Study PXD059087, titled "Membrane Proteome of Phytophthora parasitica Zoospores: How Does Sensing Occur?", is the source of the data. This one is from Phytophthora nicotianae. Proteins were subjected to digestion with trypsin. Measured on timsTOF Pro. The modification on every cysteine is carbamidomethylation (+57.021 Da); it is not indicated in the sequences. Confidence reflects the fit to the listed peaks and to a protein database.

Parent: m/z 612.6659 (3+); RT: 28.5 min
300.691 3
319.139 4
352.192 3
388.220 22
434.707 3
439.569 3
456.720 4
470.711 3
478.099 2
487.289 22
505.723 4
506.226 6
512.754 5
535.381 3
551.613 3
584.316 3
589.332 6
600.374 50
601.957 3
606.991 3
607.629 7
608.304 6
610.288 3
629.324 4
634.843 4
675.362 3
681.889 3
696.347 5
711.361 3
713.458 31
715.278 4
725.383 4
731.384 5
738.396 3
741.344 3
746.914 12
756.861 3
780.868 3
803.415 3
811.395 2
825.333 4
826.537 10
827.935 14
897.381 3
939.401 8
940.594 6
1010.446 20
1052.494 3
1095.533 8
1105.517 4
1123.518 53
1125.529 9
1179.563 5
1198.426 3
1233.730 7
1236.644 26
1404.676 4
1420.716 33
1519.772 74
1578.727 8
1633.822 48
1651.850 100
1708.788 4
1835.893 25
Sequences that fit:
* ALCEEHGVNLILVPSGK, 0.99
Modified residues: only the fixed ones; Formula: C80H134N22O25S; Theoretical neutral mass: 1834.9611 Da; Intensity explained: 53%; Observed mass: 1834.976 Da
Marked peaks: y6 2+ 300.691; y4 388.220; y5 487.289; b9 2+ 505.723; y6 600.374; precursor-NH3 3+ 606.991; b11-NH3 2+ 610.288; y13 2+ 681.889; y7 713.458; y8 826.537; y9 940.594; b9 1010.446; a10 1095.533; b10-H2O 1105.517; b10 1123.518; y12 1233.730; y15-H2O 1633.822; y15 1651.850